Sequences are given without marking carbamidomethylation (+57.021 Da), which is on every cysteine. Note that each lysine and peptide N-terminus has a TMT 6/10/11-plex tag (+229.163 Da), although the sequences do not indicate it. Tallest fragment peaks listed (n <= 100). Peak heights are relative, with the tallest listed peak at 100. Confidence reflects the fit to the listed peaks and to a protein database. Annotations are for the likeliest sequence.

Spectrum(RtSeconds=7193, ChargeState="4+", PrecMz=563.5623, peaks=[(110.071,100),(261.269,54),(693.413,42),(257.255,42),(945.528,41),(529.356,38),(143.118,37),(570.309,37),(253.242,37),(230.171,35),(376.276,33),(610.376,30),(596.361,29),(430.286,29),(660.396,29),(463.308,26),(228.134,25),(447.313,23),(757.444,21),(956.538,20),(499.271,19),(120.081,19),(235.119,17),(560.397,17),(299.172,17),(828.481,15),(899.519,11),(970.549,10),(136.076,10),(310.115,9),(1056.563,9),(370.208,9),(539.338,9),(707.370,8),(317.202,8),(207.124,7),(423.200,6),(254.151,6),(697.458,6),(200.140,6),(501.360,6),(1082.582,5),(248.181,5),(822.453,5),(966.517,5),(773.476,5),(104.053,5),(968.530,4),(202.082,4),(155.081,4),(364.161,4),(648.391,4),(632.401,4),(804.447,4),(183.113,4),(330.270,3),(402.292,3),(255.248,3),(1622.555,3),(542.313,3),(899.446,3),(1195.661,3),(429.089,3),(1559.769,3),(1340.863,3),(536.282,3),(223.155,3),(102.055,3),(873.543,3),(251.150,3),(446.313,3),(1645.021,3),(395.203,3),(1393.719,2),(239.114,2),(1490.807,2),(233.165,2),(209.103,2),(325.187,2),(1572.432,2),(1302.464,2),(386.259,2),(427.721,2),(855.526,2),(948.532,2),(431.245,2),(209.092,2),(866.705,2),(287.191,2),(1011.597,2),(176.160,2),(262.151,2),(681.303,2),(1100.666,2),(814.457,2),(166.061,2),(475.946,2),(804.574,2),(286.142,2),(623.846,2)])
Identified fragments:
376.276  y1
539.338  y2
596.361  y3
693.413  y4
822.453  y5
1056.563  y7
317.202  b1
430.286  b2
529.356  b3
660.396  b4
773.476  b5
945.528  b7
1082.582  b8
1195.661  b9
804.447  y5-H2O
402.292  a2
501.360  a3
632.401  a4
286.142  IGD internal
310.115  GDH internal
364.161  PHE internal
423.200  IGDH internal
681.303  PHEPGY internal
102.055  E immonium
104.053  M immonium
110.071  H immonium
136.076  Y immonium
230.171  cleaved tag
Suggested sequence: SLVMIGDHLPHEPGYK - confident, 99%
Modifications: only the fixed ones
Precursor error: -1.6 ppm

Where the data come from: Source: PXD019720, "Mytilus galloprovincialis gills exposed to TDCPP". Sample: Mytilus galloprovincialis. Conditions of this sample: run type: fraction series; material: gills; mixed conditions: control, solvent control (acetone) and TDCPP 10 µg/L at 7 and 28 days; extract: high pH reversed-phase peptide fraction; fraction: fraction 7. The protease here was trypsin. These spectra were measured on LTQ Orbitrap Elite.